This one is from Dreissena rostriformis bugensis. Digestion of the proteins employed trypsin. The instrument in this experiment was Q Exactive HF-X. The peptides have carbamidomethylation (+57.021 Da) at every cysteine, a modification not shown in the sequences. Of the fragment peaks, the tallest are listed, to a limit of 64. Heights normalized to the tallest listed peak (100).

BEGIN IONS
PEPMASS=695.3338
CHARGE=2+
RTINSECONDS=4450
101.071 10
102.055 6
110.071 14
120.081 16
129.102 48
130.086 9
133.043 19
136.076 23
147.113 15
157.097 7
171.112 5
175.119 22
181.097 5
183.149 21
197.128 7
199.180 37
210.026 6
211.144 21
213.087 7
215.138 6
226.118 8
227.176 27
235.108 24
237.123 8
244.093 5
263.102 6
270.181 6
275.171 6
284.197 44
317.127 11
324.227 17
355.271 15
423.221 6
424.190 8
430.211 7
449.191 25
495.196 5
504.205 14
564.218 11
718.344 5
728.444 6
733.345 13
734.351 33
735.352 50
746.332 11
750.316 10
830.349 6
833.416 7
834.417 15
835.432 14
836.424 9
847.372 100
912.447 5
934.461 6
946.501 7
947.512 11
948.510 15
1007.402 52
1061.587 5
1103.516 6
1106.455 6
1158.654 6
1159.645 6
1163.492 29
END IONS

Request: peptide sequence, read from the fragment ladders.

A neutral mass of 1388.653 Da follows from the precursor at m/z 695.3338 with charge 2+.

We read the y series from the C-terminus, starting from water plus a proton (19.018):
y1 175.119: +156.101 = R
y3 449.191: +274.072 = a gap (could be C(+57.02) + N, in either order)
y4 564.218: +115.027 = D
y 750.316: +186.098 = a gap (could be W, or S + V, in either order)
y 847.372: +97.056 = P
y 1007.402: +160.030 = C(+57.02)
y 1163.492: +156.090 = a gap (could be R, or G + V, in either order)
Delta mass, final y ion to intact peptide (MH+): 226.17 = possibly L/I + L/I

From a start of one proton (1.007), the b ions read from the N-terminal end:
b2 227.176: +226.169 = possibly L/I + L/I
b3 284.197: +57.021 = G

b 284.197 plus y 1007.402 differs from the neutral mass plus two protons by 99.07 = V

The steps fix [226.169 Da]GVCP[186.098 Da]D[274.072 Da]R, where a mass stands for residues that they leave open.

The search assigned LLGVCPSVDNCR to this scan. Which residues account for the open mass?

LL accounts for the 226.169 gap (calc. 226.168).
SV accounts for the 186.098 gap (calc. 186.100).
NC(cam) accounts for the 274.072 gap (calc. 274.074).
Total: 1388.654 Da calculated, 1388.653 Da from the precursor.

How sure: firm, 99%
Peaks accounted for: internal GV-CO at 129.102, imm C(cam) at 133.043, internal GV at 157.097, internal LG at 171.112, y1+ at 175.119, a2+ at 199.180, b2+ at 227.176, internal LGV at 270.181, b3+ at 284.197, internal GVC at 317.127, y7++ at 424.190, internal LGVC at 430.211, y3+ at 449.191, y8-H2O++ at 495.196, y8++ at 504.205, y4+ at 564.218, y6+ at 750.316, y7-NH3+ at 830.349, y7+ at 847.372, y8+ at 1007.402, y10+ at 1163.492